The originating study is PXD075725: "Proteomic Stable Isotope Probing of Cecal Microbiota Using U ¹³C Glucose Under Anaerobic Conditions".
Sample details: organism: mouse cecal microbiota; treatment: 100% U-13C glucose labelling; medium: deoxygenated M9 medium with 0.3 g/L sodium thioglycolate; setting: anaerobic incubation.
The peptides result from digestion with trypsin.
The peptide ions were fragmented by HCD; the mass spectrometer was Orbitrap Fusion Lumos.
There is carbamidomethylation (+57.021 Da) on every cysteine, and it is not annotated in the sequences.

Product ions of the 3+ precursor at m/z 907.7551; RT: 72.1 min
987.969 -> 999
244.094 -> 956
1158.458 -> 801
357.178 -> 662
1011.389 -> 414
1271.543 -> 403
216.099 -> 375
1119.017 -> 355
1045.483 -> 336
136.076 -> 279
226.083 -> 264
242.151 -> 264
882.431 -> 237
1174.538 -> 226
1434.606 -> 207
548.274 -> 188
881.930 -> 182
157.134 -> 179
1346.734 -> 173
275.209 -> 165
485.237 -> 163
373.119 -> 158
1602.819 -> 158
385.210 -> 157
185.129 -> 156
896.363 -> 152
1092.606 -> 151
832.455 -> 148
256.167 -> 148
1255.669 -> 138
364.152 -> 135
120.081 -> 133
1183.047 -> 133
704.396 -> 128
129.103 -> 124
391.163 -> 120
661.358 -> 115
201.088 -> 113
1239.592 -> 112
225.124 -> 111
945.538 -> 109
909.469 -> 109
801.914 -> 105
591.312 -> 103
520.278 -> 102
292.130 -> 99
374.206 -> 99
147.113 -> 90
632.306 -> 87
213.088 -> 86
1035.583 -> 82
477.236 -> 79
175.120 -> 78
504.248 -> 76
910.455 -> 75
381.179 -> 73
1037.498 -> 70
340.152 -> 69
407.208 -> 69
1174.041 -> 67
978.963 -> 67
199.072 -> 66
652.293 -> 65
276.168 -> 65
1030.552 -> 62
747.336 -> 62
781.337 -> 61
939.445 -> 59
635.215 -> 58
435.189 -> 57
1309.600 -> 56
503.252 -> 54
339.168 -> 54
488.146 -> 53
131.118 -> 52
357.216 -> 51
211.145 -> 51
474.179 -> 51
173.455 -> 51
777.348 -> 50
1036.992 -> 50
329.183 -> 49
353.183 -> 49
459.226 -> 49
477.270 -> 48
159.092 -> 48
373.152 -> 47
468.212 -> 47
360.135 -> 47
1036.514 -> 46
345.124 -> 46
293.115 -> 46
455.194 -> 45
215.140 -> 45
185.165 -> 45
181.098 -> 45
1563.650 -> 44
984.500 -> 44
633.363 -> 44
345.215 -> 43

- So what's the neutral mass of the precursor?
  M = (m/z − 1.00728) × 3 = 2720.243 Da.

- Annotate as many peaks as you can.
  m/z 147.113: y1 +K
m/z 275.209: y2 +K
m/z 477.270: y4 +SD
m/z 591.312: y5 +N
m/z 704.396: y6 +L
m/z 832.455: y7 +Q
m/z 945.538: y8 +L
m/z 1092.606: y9 +F
m/z 1255.669: y10 +Y
m/z 1602.819: y13 +PSY
m/z 801.914: y13(2+)
m/z 881.930: y14(2+) +C
m/z 939.445: y15(2+) +D
m/z 987.969: y16(2+) +P
m/z 1045.483: y17(2+) +D
m/z 1119.017: y18(2+) +F
m/z 1183.047: y19(2+) +Q
m/z 1239.592: y20(2+) +L
m/z 244.094: b2 +NE
m/z 357.178: b3 +L
m/z 485.237: b4 +Q
m/z 632.306: b5 +F
m/z 747.336: b6 +D
m/z 129.103: y1-H2O
m/z 978.963: y16-H2O(2+)
m/z 1174.041: y19-H2O(2+)
m/z 1174.538: y19-NH3(2+)
m/z 226.083: b2-H2O
m/z 339.168: b3-H2O
m/z 340.152: b3-NH3
m/z 468.212: b4-NH3
m/z 216.099: a2
m/z 329.183: a3
m/z 213.088: internal-DP
m/z 242.151: internal-LQ
m/z 345.124: internal-CPS
m/z 373.119: internal-PDC
m/z 391.163: internal-QFD
m/z 488.146: internal-DPDC
m/z 504.248: internal-LQFD
m/z 120.081: imm F
m/z 136.076: imm Y
m/z 882.431: y14(2+) isotope

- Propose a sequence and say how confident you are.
  1) NELQFDPDCPSYYFLQLNSDKK, 99%

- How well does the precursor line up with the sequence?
  m/z calculated: 907.7549. Resulting error: +0.2 ppm.

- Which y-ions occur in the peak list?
  y1, y2, y4, y5, y6, y7, y8, y9, y10, y13, y14, y15, y16, y17, y18, y19 and y20.

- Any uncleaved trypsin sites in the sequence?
  Missed sites: 1, after K21.